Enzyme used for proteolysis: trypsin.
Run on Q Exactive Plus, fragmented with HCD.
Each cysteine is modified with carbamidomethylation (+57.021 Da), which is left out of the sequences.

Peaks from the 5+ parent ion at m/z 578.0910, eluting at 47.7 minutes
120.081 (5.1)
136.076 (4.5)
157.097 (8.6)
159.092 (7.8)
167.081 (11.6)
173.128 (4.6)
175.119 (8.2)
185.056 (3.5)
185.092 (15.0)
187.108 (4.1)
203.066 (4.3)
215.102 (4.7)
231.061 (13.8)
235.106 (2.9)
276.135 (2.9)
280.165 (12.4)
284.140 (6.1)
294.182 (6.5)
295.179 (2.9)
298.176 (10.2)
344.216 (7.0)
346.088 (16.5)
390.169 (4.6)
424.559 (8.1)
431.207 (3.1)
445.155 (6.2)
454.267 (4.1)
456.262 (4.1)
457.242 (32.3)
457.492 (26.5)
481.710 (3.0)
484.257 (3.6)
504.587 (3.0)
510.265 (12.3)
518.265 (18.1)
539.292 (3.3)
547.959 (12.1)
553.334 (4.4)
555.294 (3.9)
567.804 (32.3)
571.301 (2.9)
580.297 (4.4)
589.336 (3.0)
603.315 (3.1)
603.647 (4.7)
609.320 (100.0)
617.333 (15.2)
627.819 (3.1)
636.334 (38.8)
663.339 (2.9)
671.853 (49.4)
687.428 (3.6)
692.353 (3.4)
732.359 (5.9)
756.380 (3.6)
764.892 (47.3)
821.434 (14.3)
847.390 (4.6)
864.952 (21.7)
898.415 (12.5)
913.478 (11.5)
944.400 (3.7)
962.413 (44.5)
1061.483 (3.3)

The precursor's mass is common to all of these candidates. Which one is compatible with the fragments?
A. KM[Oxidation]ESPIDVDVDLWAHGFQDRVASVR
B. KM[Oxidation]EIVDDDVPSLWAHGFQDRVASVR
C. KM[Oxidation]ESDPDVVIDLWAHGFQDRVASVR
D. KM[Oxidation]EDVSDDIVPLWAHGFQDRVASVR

(B)

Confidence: near certain, 99%
Peak labels: 120.081 immonium F, 157.097 internal-PS-28, 159.092 immonium W, 167.081 internal-PS-18, 175.119 y1, 185.092 internal-PS, 187.108 internal-SV, 203.066 internal-DD-28, 215.102 internal-VD, 231.061 internal-DD, 276.135 b2, 280.165 internal-PSL-18, 298.176 internal-PSL, 344.216 y6^2, 346.088 internal-DDD, 390.169 internal-M[Oxidation]EI, 424.559 y11^3, 445.155 internal-VDDD, 454.267 b4-64, 457.242 y8-17^2, 481.710 b8^2, 484.257 internal-PSLW, 510.265 y13^3, 518.265 b4, 539.292 y9^2, 547.959 y14^3, 553.334 b5-64, 555.294 internal-PSLWA, 567.804 y10^2, 589.336 a5, 609.320 y16^3, 617.333 b5, 627.819 y11-17^2, 636.334 y11^2, 663.339 y12-17^2, 671.853 y12^2, 687.428 y6, 692.353 internal-PSLWAH, 732.359 b6, 756.380 y13-17^2, 764.892 y13^2, 821.434 y14^2, 847.390 b7, 864.952 y15^2, 898.415 b8-64, 913.478 y16^2, 944.400 b8-18, 962.413 b8, 1061.483 b9